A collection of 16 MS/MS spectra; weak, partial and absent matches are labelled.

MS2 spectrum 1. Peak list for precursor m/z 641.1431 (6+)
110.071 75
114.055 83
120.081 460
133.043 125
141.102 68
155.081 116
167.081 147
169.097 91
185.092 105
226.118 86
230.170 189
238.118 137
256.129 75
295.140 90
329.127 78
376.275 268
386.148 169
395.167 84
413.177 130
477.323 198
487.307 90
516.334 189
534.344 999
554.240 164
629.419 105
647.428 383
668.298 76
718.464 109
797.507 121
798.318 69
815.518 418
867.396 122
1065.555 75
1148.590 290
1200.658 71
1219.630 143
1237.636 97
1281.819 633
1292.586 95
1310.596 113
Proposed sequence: (ac)-AEPSAATQSHSISSSSFGAEPSAPGGGGSPGAC(cam)PALGTK(tmt) [tentative]
Neutral mass: 3840.815 Da
Matched peaks: {"y3": 534.344, "Imm-F": 120.081, "y6": 815.518, "y4": 647.428, "y1": 376.275, "y2": 477.323, "y3-H2O": 516.334, "intact tag": 230.170, "int. PGAC(cam)": 386.148, "int. PGAC(cam)PA": 554.240, "int. PS-H2O": 167.081, "int. PSA-H2O": 238.118, "int. PGGGGS": 413.177, "Imm-C(cam)": 133.043, "y6-H2O": 797.507, "int. PG": 155.081, "y5": 718.464, "y4-H2O": 629.419, "int. PS": 185.092, "int. AP": 169.097, "int. APG": 226.118, "b1": 114.055, "int. AC(cam)P": 329.127, "int. PSA": 256.129, "Imm-H": 110.071, "y10": 1200.658, "int. AP-CO": 141.102}

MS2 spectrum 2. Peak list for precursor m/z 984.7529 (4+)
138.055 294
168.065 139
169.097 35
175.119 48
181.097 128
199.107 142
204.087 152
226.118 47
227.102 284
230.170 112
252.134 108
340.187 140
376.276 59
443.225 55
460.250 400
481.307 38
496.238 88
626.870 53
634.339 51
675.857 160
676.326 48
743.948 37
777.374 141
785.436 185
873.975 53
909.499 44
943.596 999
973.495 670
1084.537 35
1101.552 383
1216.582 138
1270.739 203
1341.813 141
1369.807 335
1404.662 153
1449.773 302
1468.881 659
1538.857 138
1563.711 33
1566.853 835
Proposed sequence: (tmt)-SSVK(tmt)T(ph)PETVVPTAPELQASASTDQPVTSEPTSR [tentative]; (tmt)-S(ph)SVK(tmt)TPETVVPTAPELQASASTDQPVTSEPTSR [doubtful]; (tmt)-SS(ph)VK(tmt)TPETVVPTAPELQASASTDQPVTSEPTSR [doubtful]
Neutral mass: 3934.982 Da
Matched peaks, taking the likeliest candidate: {"b5-H3PO4": 943.596, "b10": 1566.853, "y9": 973.495, "b10-H3PO4": 1468.881, "y4": 460.250, "y10": 1101.552, "b9-H3PO4": 1369.807, "b9-H2O": 1449.773, "int. PE": 227.102, "b8-H3PO4": 1270.739, "b8-H2O++": 675.857, "y13": 1404.662, "int. PT": 199.107, "y7": 777.374, "int. PEL": 340.187, "y11": 1216.582, "a10": 1538.857, "int. PT-H2O": 181.097, "intact tag": 230.170, "int. PTAPE": 496.238, "y4-NH3": 443.225, "b12-H2O++": 873.975, "b7++": 634.339, "y1": 175.119, "y6": 676.326, "int. QP": 226.118, "b13-H2O++": 909.499, "int. AP": 169.097}

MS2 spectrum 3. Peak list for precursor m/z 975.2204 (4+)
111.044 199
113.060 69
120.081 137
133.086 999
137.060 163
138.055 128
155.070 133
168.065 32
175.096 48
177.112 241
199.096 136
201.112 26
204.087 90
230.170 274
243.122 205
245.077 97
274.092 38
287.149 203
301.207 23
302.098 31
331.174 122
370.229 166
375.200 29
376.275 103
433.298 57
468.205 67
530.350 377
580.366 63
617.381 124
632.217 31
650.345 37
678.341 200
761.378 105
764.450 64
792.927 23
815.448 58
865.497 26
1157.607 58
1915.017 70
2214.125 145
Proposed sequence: (tmt)-AS(ph)PITNDGEDEFVPSDGLDK(tmt)DEYTFSPGK(tmt) [fairly confident]
Formula: C160[13C]12H261N35[15N]3O62P; Theoretical neutral mass: 3896.8490 Da; Neutral mass: 3896.852 Da
Matched peaks: {"y3": 530.350, "intact tag": 230.170, "b4": 678.341, "b2-H3PO4": 370.229, "y16": 2214.125, "Imm-F": 120.081, "y4": 617.381, "b5-H2O": 761.378, "y1": 376.275, "y13": 1915.017, "b2": 468.205, "y5": 764.450, "b4-H3PO4": 580.366, "y8": 1157.607, "y10++": 815.448, "y2": 433.298, "a4": 650.345, "int. DGE": 302.098, "y6": 865.497, "b1": 301.207}

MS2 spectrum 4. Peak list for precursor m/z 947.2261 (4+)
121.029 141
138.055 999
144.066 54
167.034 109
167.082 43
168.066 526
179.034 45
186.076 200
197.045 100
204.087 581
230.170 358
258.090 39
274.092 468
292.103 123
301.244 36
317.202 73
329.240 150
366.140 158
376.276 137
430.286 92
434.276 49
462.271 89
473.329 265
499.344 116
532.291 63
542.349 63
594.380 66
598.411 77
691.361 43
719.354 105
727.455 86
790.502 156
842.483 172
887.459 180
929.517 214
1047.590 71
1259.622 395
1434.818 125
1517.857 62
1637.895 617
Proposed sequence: (tmt)-VGLVEDSPSTAGDGDDSPVVSLTVPSTSPPSSSGLSR [tentative]
Neutral mass: 3784.875 Da
Matched peaks: {"y13": 1259.622, "intact tag": 230.170, "b7": 929.517, "y9": 887.459, "b6": 842.483, "b1": 329.240, "b3": 499.344, "b5": 727.455, "b4": 598.411, "a1": 301.244}

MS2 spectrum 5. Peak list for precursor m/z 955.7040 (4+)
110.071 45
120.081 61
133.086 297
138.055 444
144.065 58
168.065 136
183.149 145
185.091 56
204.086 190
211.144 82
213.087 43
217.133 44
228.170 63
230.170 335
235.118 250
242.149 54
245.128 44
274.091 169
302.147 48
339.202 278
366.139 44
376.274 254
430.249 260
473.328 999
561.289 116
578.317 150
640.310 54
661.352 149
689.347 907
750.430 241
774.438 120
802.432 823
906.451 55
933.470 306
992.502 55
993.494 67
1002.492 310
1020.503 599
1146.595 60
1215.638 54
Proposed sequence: (tmt)-AEMQLMSPLQISDPFGSFPHS(ph)PTM(ox)DNYPK(tmt) [leaning]; (tmt)-AEMQLMSPLQISDPFGSFPHSPT(ph)M(ox)DNYPK(tmt) [doubtful]
Neutral mass: 3818.787 Da
Matched peaks, taking the likeliest candidate: {"y2": 473.328, "b4": 689.347, "b5": 802.432, "b7": 1020.503, "intact tag": 230.170, "b7-H2O": 1002.492, "b6": 933.470, "int. PLQ": 339.202, "b2": 430.249, "y1": 376.274, "int. PH": 235.118, "y4": 750.430, "a4": 661.352, "int. PL-CO": 183.149, "a5": 774.438, "b3": 561.289, "int. PL": 211.144, "Imm-F": 120.081, "y8-CH4SO": 1146.595, "int. SP": 185.091, "a7": 992.502, "int. QL": 242.149, "y9-H3PO4++": 640.310, "int. PFG": 302.147, "Imm-H": 110.071, "int. PF": 245.128, "int. PF-CO": 217.133, "int. DP": 213.087}

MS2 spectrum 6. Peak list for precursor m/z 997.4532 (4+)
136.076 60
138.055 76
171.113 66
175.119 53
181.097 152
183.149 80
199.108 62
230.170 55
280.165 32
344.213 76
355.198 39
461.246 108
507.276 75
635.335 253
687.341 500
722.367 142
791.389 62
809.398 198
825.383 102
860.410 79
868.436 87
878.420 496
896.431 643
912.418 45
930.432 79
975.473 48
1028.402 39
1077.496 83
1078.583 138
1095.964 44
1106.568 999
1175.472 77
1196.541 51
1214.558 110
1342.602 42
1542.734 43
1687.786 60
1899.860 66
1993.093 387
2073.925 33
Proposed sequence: (tmt)-NYQSSSPLPTVGSSYSSPDYSLQHFSSS(ph)PESQAR [leaning]; (tmt)-NYQSSSPLPTVGSSYSSPDYSLQHFSS(ph)SPESQAR [doubtful]; (tmt)-NYQSSSPLPTVGSSYSSPDYSLQHFS(ph)SSPESQAR [doubtful]
Neutral mass: 3985.784 Da
Matched peaks, taking the likeliest candidate: {"b8": 1106.568, "b6": 896.431, "y6": 687.341, "b6-H2O": 878.420, "b3": 635.335, "b5": 809.398, "int. PT-H2O": 181.097, "b4": 722.367, "y11-H3PO4": 1214.558, "y4": 461.246, "a6": 868.436, "y10-H3PO4": 1077.496, "y9-H3PO4": 930.432, "y10": 1175.472, "b1": 344.213, "b2": 507.276, "int. PT-CO": 171.113, "b5-H2O": 791.389, "int. PT": 199.108, "Imm-Y": 136.076, "intact tag": 230.170, "y1": 175.119, "b7-H2O": 975.473, "y14-H3PO4": 1542.734, "y12-H3PO4": 1342.602, "int. PTVG": 355.198, "y9": 1028.402}

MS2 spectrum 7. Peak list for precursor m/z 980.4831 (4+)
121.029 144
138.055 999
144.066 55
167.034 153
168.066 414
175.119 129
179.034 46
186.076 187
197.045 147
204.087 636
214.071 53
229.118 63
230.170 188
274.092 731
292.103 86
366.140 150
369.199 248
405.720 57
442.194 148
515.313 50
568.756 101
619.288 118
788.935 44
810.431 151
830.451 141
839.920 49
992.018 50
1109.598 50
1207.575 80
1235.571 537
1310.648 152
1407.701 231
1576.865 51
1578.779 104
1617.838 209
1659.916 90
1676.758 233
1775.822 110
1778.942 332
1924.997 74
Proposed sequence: no reliable match
Neutral mass: 3917.903 Da

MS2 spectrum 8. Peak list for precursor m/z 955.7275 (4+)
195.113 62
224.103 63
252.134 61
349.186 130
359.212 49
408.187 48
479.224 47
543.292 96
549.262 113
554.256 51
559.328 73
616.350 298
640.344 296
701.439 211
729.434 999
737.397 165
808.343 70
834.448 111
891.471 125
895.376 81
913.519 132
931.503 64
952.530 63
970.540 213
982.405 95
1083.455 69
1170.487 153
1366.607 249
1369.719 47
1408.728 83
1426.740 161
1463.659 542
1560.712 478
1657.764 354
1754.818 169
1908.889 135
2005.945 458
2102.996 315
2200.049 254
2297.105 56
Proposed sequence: no confident match
Neutral mass: 3818.881 Da

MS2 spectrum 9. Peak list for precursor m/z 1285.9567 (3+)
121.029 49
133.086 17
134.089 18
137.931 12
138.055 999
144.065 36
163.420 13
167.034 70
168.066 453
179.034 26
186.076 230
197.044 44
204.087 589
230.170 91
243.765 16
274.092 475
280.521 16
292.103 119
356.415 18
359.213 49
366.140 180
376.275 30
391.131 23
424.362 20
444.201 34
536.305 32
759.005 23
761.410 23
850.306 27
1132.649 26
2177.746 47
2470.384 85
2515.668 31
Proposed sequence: not identified
Neutral mass: 3854.848 Da

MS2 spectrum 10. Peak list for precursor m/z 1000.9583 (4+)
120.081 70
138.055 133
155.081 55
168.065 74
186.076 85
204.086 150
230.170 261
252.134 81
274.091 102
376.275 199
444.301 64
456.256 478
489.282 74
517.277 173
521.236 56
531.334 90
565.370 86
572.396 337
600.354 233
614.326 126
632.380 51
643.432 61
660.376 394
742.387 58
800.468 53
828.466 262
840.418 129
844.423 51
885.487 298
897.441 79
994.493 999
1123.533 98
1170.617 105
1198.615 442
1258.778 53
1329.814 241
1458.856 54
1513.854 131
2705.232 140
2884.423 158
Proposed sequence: (tmt)-TLSEPAGPSEPPGPPAPAGPAS(ph)DTEEEEPGPEGTPPSR [tentative]; (tmt)-TLSEPAGPSEPPGPPAPAGPASDT(ph)EEEEPGPEGTPPSR [doubtful]
Neutral mass: 3999.804 Da
Matched peaks, taking the likeliest candidate: {"y10": 994.493, "y4": 456.256, "b10": 1198.615, "b4": 660.376, "b7": 885.487, "b6": 828.466, "intact tag": 230.170, "int. PPGPPA": 517.277, "y28-H3PO4": 2705.232, "y8": 840.418, "y6": 614.326, "a10": 1170.617, "y11": 1123.533, "b3": 531.334, "int. PPG": 252.134, "y9": 897.441, "b2": 444.301, "int. GP": 155.081, "a6": 800.468, "a4": 632.380}

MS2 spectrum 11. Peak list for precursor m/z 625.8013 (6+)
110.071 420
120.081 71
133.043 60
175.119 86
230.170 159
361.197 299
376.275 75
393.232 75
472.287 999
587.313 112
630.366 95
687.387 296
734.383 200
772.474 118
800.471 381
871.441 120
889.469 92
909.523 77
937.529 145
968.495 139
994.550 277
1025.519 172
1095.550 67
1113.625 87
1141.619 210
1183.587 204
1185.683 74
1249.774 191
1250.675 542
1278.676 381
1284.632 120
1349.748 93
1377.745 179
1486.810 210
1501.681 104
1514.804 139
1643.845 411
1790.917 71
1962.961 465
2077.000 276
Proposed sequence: unidentified
Neutral mass: 3748.764 Da

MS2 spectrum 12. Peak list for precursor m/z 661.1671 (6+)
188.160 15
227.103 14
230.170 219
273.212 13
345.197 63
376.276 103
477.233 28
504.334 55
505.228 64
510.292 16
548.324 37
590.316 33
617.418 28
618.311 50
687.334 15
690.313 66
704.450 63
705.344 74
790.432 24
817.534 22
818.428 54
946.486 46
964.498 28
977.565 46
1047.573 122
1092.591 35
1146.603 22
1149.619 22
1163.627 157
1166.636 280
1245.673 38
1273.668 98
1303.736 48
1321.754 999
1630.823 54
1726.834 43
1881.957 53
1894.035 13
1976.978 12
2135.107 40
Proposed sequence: (tmt)-ESEDK(tmt)PEIEDVGS(ph)DEEEEK(tmt)K(tmt)DGDK(tmt) [fairly confident]
Formula: C150[13C]20H275N33[15N]5O66P; Theoretical neutral mass: 3960.9591 Da; Neutral mass: 3960.959 Da
Matched peaks: {"intact tag": 230.170, "b5": 1047.573, "y1": 376.276, "b7": 1273.668, "b4": 690.313, "b10": 1630.823, "y13-H3PO4": 2135.107, "a7": 1245.673, "y3": 548.324, "y10": 1894.035}

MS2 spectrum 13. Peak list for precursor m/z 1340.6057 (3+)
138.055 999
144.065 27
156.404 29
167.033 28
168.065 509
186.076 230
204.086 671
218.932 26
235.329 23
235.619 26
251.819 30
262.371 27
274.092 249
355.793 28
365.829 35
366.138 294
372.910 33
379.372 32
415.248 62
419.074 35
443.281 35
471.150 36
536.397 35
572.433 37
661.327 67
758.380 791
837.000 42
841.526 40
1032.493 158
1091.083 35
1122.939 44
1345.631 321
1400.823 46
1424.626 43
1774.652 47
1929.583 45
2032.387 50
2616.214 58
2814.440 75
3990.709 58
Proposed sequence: (tmt)-GQPGNAYDGAGQPSAAYLSM(ox)SQGAVANANST(ph)PPPYER [doubtful]; (tmt)-GQPGNAYDGAGQPSAAYLSM(ox)SQGAVANANS(ph)TPPPYER [doubtful]; (tmt)-GQPGNAYDGAGQPSAAYLSM(ox)S(ph)QGAVANANSTPPPYER [doubtful]; (tmt)-GQPGNAYDGAGQPSAAYLS(ph)M(ox)SQGAVANANSTPPPYER [doubtful]
Neutral mass: 4018.795 Da
Matched peaks, taking the likeliest candidate: {"y6": 758.380, "b12": 1345.631, "b8": 1032.493, "y5": 661.327, "b2": 415.248}

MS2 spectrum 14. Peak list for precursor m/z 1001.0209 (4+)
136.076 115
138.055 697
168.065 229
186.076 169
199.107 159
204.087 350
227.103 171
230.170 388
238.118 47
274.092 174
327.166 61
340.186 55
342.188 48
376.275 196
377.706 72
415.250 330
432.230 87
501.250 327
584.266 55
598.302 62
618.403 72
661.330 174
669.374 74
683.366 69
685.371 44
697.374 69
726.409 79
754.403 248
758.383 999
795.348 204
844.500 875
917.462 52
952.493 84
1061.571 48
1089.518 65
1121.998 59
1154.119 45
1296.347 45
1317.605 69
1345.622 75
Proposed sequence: (tmt)-SDS(ph)PVPTAPTSGGPK(tmt)PSTASAVPELATDPELEK(tmt) [tentative]
Neutral mass: 4000.054 Da
Matched peaks: {"y5": 844.500, "intact tag": 230.170, "b3-H3PO4": 501.250, "b5": 795.348, "y1": 376.275, "b2": 432.230, "y3": 618.403, "b5-H3PO4": 697.374, "b4-H3PO4": 598.302, "int. PEL": 340.186}

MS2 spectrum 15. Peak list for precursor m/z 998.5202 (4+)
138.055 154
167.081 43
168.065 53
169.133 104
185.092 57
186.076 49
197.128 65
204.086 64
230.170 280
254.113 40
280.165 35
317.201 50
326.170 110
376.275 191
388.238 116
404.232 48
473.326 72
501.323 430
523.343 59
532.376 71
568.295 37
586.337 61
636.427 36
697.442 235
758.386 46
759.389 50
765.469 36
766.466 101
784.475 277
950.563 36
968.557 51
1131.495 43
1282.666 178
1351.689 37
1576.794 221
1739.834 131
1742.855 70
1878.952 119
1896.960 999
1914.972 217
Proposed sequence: (tmt)-SALPVSPSISSAPVPVEIENLPQS(ph)PGTDQHDRK(tmt) [fairly confident]
Formula: C165[13C]8H283N44[15N]2O59P; Theoretical neutral mass: 3990.0505 Da; Neutral mass: 3990.052 Da
Matched peaks: {"b3": 501.323, "intact tag": 230.170, "b6": 784.475, "b5": 697.442, "y12-H3PO4": 1576.794, "y1": 376.275, "y9": 1282.666, "b2": 388.238, "int. PVE": 326.170, "int. PV-CO": 169.133, "b6-H2O": 766.466, "a3": 473.326, "y2": 532.376, "int. PV": 197.128, "int. SP": 185.092, "b8": 968.557, "b1": 317.201, "int. SP-H2O": 167.081, "y10-H3PO4": 1351.689, "int. PVEIE": 568.295}

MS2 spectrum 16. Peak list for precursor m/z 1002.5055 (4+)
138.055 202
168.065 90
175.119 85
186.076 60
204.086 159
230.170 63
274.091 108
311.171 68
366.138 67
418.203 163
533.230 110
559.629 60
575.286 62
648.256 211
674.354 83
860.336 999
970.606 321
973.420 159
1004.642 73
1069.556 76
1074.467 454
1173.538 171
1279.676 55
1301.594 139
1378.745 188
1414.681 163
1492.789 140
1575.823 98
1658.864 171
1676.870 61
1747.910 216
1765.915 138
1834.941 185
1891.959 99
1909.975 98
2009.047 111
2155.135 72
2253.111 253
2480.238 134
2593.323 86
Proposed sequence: (tmt)-K(tmt)INSS(ph)PNVNTTASGVEDLNIIQVTIPDDDNER [leaning]; (tmt)-K(tmt)INS(ph)SPNVNTTASGVEDLNIIQVTIPDDDNER [doubtful]
Neutral mass: 4005.993 Da
Matched peaks, taking the likeliest candidate: {"y7": 860.336, "y9": 1074.467, "b5-H3PO4": 970.606, "b17": 2253.111, "b12-H2O": 1747.910, "y5": 648.256, "b8": 1378.745, "b13-H2O": 1834.941, "y10": 1173.538, "y3": 418.203, "y12": 1414.681, "y8": 973.420, "b9": 1492.789, "y11": 1301.594, "b12": 1765.915, "b19": 2480.238, "b15": 2009.047, "y4": 533.230, "b14-H2O": 1891.959, "b10-H2O": 1575.823, "b14": 1909.975, "b20": 2593.323, "y1": 175.119, "b16++": 1069.556, "b17-H3PO4": 2155.135, "int. PNV": 311.171, "intact tag": 230.170, "b11-H2O": 1676.870, "b7": 1279.676}

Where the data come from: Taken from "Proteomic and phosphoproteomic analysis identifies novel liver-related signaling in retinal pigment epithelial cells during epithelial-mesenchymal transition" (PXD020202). Biological source: Homo sapiens. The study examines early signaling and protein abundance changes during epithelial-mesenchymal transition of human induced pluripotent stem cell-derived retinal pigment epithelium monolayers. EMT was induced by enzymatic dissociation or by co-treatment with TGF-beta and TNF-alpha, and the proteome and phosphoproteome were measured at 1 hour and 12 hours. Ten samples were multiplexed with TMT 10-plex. The digesting enzyme was trypsin. Spectra from Q Exactive. These are deconvoluted peaks, so an ion of higher charge, the precursor included, can appear at its 1+ m/z.